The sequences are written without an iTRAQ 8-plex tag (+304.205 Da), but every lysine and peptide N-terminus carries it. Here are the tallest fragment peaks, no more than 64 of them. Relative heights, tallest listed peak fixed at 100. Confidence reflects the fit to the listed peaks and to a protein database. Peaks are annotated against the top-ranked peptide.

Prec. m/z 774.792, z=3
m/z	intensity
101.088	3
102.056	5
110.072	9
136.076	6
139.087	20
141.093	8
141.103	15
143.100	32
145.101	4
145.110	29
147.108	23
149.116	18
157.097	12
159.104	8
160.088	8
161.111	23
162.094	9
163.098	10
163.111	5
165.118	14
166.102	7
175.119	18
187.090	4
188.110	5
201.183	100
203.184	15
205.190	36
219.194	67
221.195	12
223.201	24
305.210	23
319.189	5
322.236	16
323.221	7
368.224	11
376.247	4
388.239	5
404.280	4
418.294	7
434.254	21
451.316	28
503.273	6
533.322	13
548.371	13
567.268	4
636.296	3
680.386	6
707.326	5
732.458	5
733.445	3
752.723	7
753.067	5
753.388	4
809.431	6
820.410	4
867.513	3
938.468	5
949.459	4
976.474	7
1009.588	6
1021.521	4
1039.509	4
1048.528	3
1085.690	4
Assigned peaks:
451.316 → y1
434.254 → b1
533.322 → b2
680.386 → b3
809.431 → b4
938.468 → b5
102.056 → imm E
305.210 → tag ion
Best hit: EVFEETVVTTKK 0.90
Mods: only the fixed ones
Elemental formula: C84[13C]21H176N23[15N]3O31
Monoisotopic mass: 2321.3610 Da
Matched intensity: 13%
Bond coverage: 6 of 11
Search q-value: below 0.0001
From protein: Internexin neuronal intermediate filament protein, alpha b (A0A3Q1F529)
Position in protein: 457-468
Protein's organism: Acanthochromis polyacanthus
Neutral mass: 2321.354 Da
Residues whose order the peaks leave open: T6-K11

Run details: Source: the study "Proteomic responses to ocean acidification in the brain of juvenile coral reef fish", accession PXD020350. Sample: Acanthochromis polyacanthus. Sample details: material: whole brain; time: juvenile, 5 weeks old; extract: protein, tryptic peptides, SCX fractionated; mixed channels: control and elevated CO2 (short-term, long-term, inter-generational) for sensitive and tolerant parental phenotypes. The protease used was trypsin. These spectra were measured on Q Exactive HF.